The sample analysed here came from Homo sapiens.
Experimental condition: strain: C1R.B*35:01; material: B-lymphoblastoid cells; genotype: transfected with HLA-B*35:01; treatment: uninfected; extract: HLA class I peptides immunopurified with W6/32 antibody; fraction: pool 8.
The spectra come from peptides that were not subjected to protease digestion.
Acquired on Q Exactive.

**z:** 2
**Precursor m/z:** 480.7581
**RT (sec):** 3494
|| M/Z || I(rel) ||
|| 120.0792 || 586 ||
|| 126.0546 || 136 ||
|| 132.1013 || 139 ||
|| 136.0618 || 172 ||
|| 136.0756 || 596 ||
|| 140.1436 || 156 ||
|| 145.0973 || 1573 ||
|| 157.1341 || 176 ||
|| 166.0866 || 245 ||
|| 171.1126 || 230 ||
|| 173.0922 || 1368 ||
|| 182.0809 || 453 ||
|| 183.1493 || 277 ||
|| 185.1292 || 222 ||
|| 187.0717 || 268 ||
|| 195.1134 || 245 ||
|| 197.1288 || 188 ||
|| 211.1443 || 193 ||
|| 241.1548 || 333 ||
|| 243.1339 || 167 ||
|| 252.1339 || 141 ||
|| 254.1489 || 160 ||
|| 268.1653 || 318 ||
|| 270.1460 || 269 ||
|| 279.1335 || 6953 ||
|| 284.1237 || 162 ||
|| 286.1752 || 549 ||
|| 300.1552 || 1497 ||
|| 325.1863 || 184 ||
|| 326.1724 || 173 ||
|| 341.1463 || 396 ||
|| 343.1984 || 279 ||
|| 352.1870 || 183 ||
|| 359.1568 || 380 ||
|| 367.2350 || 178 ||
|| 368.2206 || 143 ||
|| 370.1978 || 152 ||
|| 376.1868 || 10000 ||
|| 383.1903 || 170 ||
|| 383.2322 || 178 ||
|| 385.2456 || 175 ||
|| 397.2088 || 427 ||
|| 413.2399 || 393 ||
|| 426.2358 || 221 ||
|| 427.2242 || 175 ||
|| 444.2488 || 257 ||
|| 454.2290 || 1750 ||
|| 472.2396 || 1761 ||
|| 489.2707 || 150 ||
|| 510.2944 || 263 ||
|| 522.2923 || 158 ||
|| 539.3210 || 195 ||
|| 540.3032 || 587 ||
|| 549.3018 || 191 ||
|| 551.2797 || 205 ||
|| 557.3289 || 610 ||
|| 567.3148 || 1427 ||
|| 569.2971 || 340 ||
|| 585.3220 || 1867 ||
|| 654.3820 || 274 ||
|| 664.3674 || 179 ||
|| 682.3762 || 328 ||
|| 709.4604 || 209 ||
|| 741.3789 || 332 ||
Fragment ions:
m/z 182.0809: y1
m/z 279.1335: y2
m/z 376.1868: y3
m/z 489.2707: y4
m/z 173.0922: b2
m/z 286.1752: b3
m/z 343.1984: b4
m/z 472.2396: b5
m/z 585.3220: b6
m/z 682.3762: b7
m/z 268.1653: b3-H2O
m/z 325.1863: b4-H2O
m/z 454.2290: b5-H2O
m/z 567.3148: b6-H2O
m/z 664.3674: b7-H2O
m/z 145.0973: a2
m/z 557.3289: a6
m/z 654.3820: a7
m/z 157.1341: int. AI-CO
m/z 171.1126: int. IG
m/z 183.1493: int. LP-CO
m/z 185.1292: int. AI
m/z 187.0717: int. GE
m/z 195.1134: int. PP
m/z 211.1443: int. LP
m/z 243.1339: int. EL
m/z 300.1552: int. IGE
m/z 397.2088: int. GELP
m/z 413.2399: int. IGEL
m/z 136.0756: imm(Y)
What it could be:
1. TAIGELPPY	99%
Calculated monoisotopic mass: 959.4964 Da; Precursor error: +5.5 ppm; Backbone bonds with an ion: 7 of 8; Order taken from the database: T1-A2